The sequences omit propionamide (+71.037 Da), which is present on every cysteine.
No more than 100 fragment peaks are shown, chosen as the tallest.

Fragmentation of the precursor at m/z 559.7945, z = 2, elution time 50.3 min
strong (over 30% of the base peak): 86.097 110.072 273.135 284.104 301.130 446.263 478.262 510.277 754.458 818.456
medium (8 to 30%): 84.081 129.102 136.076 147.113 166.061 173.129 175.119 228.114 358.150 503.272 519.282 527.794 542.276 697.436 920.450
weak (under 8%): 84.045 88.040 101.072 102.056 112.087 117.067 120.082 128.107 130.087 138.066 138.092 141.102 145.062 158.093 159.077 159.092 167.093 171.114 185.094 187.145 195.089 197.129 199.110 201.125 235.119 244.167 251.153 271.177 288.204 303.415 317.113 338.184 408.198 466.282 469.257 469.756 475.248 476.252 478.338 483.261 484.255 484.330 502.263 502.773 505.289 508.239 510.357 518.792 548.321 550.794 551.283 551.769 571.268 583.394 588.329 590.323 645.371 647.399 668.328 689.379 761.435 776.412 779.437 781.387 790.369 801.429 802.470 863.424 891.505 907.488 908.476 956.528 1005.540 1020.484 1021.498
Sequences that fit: {"YHGNVM[Oxidation]LLR": "99%"}
Chemical formula: C49H79N15O13S
Precursor mass error: +3.7 ppm
Protein match: Fatty acid synthase (FASN, P49327)
Precursor neutral mass: 1117.574 Da
Order not shown by the fragments: M6-L7
Interpreted peaks:
86.097 Imm-L/I
110.072 Imm-H
112.087 Imm-R-NH3
136.076 Imm-Y
158.093 y1-NH3+
167.093 internal-HG-CO
175.119 y1+
195.089 internal-HG
271.177 y2-NH3+
273.135 a2+
288.204 y2+
301.130 b2+
358.150 b3+
408.198 internal-HGNV
446.263 y8-CH4SO++
478.262 y8++
527.794 precursor-CH4SO++
548.321 y4+
550.794 precursor-H2O++
551.283 precursor-NH3++
571.268 b5+
583.394 y5-CH4SO+
647.399 y5+
697.436 y6-CH4SO+
754.458 y7-CH4SO+
761.435 y6+
801.429 y7-NH3+
818.456 y7+

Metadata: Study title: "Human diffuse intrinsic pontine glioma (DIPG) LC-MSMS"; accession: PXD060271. The origin of the sample is Homo sapiens. The protease here was trypsin. Spectra were acquired by HCD fragmentation; the instrument was Q Exactive HF.